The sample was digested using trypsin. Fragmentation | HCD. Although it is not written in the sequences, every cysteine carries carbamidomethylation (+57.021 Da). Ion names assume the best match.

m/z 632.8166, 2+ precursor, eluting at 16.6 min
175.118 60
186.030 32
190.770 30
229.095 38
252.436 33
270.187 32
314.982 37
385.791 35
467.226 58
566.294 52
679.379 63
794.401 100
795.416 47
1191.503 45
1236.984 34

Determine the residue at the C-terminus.
Arginine, R.

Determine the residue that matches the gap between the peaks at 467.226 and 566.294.
Here the gap is 99.068, a match for valine (V) with its residue mass of 99.068.

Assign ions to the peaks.
175.12 y(1) | 467.23 y(3) | 566.29 y(4) | 679.38 y(5) | 794.40 y(6) | 229.10 b(2)

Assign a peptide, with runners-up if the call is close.
NNNKDIVYER (secure)

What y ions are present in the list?
y1, y3, y4, y5 and y6.

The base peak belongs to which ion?
Assignment for m/z 794.401: y(6), i.e. the last 6 residues (DIVYER), charge 1+.